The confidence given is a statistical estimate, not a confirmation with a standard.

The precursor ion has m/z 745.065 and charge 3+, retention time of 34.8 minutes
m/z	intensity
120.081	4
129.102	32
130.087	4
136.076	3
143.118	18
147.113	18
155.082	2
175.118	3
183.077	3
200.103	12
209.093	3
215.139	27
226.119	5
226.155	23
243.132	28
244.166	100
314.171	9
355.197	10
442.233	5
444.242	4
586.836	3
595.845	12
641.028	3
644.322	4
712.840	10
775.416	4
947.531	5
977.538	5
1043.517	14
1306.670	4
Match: IEAQNKPFDAKTSVFVVDPK
Assignment confidence: fairly high
Close rivals: none found
Molecular formula: C102H161N25O31
Theoretical neutral mass: 2232.1790 Da
Explained intensity: 78%
Backbone bonds with an ion: 7 of 19
Observed mass: 2232.173 Da
Residues whose order the peaks leave open: I1-E2, N5-K6, P7-D9, A10-D18
Ions assigned:
120.081	4	F immonium
129.102	32	y1-H2O
130.087	4	y1-NH3
136.076	3	?
143.118	18	?
147.113	18	y1
155.082	2	?
175.118	3	?
183.077	3	?
200.103	12	internal-AQ
209.093	3	?
215.139	27	a2
226.119	5	?
226.155	23	y2-H2O
243.132	28	b2
244.166	100	y2
314.171	9	b3
355.197	10	?
442.233	5	b4
444.242	4	?
586.836	3	y11-H2O²⁺
595.845	12	y11²⁺
641.028	3	?
644.322	4	?
712.840	10	?
775.416	4	y14²⁺
947.531	5	?
977.538	5	?
1043.517	14	b9
1306.670	4	?

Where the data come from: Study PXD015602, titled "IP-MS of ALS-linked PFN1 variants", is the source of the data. Species: Homo sapiens. For digestion, trypsin was used. Mass spectrometer Q Exactive, fragmentation HCD.